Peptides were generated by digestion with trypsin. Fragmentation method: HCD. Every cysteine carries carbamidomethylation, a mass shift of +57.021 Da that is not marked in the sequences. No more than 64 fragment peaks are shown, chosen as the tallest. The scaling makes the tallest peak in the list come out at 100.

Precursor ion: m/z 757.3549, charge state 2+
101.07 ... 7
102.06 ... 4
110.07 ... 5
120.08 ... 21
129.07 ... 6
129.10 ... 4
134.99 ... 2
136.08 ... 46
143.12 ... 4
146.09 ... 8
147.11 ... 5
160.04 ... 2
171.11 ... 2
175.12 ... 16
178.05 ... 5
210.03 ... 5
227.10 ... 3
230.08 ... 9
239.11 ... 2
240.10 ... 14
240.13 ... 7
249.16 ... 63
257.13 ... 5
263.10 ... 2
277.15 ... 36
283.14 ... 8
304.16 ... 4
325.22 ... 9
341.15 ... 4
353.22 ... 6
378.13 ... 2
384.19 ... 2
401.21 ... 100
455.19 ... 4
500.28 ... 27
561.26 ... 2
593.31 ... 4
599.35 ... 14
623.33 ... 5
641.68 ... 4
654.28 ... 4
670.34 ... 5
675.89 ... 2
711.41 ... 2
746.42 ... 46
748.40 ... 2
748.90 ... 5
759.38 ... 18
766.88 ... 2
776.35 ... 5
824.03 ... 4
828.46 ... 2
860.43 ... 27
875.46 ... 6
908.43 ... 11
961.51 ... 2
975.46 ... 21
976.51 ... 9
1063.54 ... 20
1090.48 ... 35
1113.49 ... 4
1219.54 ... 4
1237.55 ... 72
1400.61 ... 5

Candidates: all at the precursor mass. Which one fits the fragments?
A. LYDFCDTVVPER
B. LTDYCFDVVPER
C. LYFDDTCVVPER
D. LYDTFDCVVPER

Candidate C.

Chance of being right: 99%
Annotation: 102.06: imm. E, 120.08: imm. F, 136.08: imm. Y, 175.12: y1, 227.10: internal PE, 249.16: a2, 263.10: internal FD, 277.15: b2, 304.16: y2, 378.13: internal FDD, 384.19: y3-17, 401.21: y3, 500.28: y4, 599.35: y5, 654.28: b5, 759.38: y6, 860.43: y7, 975.46: y8, 1090.48: y9, 1113.49: b9, 1219.54: y10-18, 1237.55: y10, 1400.61: y11